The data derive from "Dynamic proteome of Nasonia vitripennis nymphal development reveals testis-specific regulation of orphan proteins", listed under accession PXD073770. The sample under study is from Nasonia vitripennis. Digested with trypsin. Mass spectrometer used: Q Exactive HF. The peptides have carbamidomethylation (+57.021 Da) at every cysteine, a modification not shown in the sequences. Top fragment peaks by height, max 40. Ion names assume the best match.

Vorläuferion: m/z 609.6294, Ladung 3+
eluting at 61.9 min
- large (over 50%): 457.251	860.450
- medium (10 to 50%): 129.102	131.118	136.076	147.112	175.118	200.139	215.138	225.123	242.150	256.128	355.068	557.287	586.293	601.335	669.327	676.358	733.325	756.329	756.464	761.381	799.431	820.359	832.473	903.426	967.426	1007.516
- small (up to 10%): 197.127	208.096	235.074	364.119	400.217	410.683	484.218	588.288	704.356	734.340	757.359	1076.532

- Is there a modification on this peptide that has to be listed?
  Yes, it has oxidation on M11.

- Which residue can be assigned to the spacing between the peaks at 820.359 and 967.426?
  The match is phenylalanine (F): gap 147.067, residue mass 147.068.

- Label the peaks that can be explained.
  175.12 is y1, 457.25 is y4, 586.29 is y5, 733.33 is y6, 820.36 is y7, 410.68 is y7^2+, 967.43 is y8, 484.22 is y8^2+, 557.29 is b5, 704.36 is b6, 761.38 is b7, 860.45 is b8, 1007.52 is b9, 734.34 is b13^2+, 669.33 is y6-64, 903.43 is y8-64, 1076.53 is b10-18, 235.07 is internal SM(+15.99), 364.12 is internal SM(+15.99)E

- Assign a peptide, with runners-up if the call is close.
  KGEEIFGVFSM(+15.99)EPNAR
Certainty: 99%
Other possibilities: none

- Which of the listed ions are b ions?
  b5, b6, b7, b8, b9 and b13.

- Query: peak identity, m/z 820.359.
  The identity of the m/z 820.359 peak is y7: the last 7 residues (SMEPNAR), charge 1+.

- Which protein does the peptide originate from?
  type I protein arginine methyltransferase (A0A7M7M1N1), residues 340 to 355 (other genes whose proteins hold it: 2).